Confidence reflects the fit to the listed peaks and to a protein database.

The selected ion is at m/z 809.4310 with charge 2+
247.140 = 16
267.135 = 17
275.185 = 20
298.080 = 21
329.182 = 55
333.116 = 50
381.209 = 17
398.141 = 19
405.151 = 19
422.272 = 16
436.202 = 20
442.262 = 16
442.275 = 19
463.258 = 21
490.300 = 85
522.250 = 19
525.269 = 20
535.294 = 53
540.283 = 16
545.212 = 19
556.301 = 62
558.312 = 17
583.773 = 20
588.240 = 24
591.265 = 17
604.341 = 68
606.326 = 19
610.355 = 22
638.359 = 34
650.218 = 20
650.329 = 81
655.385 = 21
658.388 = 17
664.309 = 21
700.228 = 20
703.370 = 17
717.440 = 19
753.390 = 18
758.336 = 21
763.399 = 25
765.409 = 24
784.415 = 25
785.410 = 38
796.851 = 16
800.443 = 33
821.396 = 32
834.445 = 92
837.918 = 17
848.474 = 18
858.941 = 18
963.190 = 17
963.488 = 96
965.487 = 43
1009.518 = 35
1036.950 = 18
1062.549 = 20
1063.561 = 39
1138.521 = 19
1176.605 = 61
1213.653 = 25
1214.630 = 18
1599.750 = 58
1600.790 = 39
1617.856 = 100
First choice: ITNLNVEALDNFVR (99%)
Mods: none | Elemental formula: C71H116N20O23 | Mass error: -2.9 ppm | Explained intensity: 39% | Backbone bonds with an ion: 8 of 13 | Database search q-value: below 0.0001 | Source protein: AsmA protein (SAMN05444388_104405, A0A1M5N355) | Taxon: Flavobacterium johnsoniae | Precursor neutral mass: 1616.847 Da
Assigned peaks:
247.140 = 16 = ?
267.135 = 17 = ?
275.185 = 20 = ?
298.080 = 21 = ?
329.182 = 55 = b3
333.116 = 50 = ?
381.209 = 17 = ?
398.141 = 19 = ?
405.151 = 19 = ?
422.272 = 16 = ?
436.202 = 20 = ?
442.262 = 16 = b4
442.275 = 19 = ?
463.258 = 21 = ?
490.300 = 85 = ?
522.250 = 19 = ?
525.269 = 20 = ?
535.294 = 53 = y4
540.283 = 16 = ?
545.212 = 19 = ?
556.301 = 62 = b5
558.312 = 17 = ?
583.773 = 20 = ?
588.240 = 24 = ?
591.265 = 17 = ?
604.341 = 68 = ?
606.326 = 19 = ?
610.355 = 22 = ?
638.359 = 34 = b6-NH3
650.218 = 20 = ?
650.329 = 81 = y5
655.385 = 21 = b6
658.388 = 17 = ?
664.309 = 21 = ?
700.228 = 20 = ?
703.370 = 17 = ?
717.440 = 19 = ?
753.390 = 18 = ?
758.336 = 21 = ?
763.399 = 25 = y6
765.409 = 24 = ?
784.415 = 25 = b7
785.410 = 38 = ?
796.851 = 16 = ?
800.443 = 33 = parent-H2O²⁺
821.396 = 32 = ?
834.445 = 92 = y7
837.918 = 17 = ?
848.474 = 18 = ?
858.941 = 18 = ?
963.190 = 17 = ?
963.488 = 96 = y8
965.487 = 43 = ?
1009.518 = 35 = ?
1036.950 = 18 = ?
1062.549 = 20 = y9
1063.561 = 39 = ?
1138.521 = 19 = ?
1176.605 = 61 = y10
1213.653 = 25 = ?
1214.630 = 18 = ?
1599.750 = 58 = ?
1600.790 = 39 = ?
1617.856 = 100 = parent

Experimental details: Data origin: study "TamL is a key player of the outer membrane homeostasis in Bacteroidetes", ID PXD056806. Sample source (organism): Flavobacterium johnsoniae. Conditions of this sample: medium: CYE medium. The proteins were cleaved with trypsin. The mass spectrometer was timsTOF Pro.